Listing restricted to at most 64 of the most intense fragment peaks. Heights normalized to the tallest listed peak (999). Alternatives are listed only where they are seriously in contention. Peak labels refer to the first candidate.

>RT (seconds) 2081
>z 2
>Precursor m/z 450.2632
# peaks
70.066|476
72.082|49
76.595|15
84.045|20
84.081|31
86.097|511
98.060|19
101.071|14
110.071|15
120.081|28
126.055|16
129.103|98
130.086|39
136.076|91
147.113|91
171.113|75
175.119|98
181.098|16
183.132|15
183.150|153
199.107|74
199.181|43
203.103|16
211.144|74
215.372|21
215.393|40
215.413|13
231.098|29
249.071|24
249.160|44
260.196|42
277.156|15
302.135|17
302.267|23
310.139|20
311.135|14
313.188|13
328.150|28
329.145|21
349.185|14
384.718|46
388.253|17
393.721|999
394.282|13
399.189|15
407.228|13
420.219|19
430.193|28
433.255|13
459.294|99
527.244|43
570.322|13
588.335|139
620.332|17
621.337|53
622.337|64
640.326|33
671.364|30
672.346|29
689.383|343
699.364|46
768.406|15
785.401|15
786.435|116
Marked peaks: 70.066 = imm. P; 84.045 = imm. E-H2O; 84.081 = imm. K-NH3; 86.097 = imm. L/I; 101.071 = imm. Q; 129.103 = y1-H2O; 130.086 = y1-NH3; 147.113 = y1; 171.113 = int(PT-CO); 181.098 = int(PT-H2O); 183.150 = a2; 199.107 = int(PT); 203.103 = int(TE-CO); 211.144 = b2; 231.098 = int(TE); 260.196 = y2; 302.135 = int(TEA); 310.139 = int(PTE-H2O); 311.135 = int(EAQ-H2O); 313.188 = int(AQL); 328.150 = int(PTE); 329.145 = int(EAQ); 384.718 = y7-H2O^2; 388.253 = y3; 393.721 = y7^2; 399.189 = int(PTEA); 430.193 = int(TEAQ); 459.294 = y4; 527.244 = int(PTEAQ); 570.322 = y5-H2O; 588.335 = y5; 640.326 = b6; 689.383 = y6; 786.435 = y7
ID: LPTEAQLK
ID confidence: firm
Alternatives: none found
Modifications: none; Chemical formula: C40H70N10O13; Calculated mass: 898.5124 Da; Error: -0.6 ppm; Explained intensity: 81%; Bond coverage: 7 of 7; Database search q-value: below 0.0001; Taxon: Ectocarpus siliculosus; Observed mass: 898.512 Da; Stretches of unproven order: none

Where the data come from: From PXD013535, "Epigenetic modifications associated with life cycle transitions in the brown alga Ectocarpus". Species sampled: Ectocarpus siliculosus. The digestion used trypsin. Data were collected with HCD fragmentation on Q Exactive HF-X.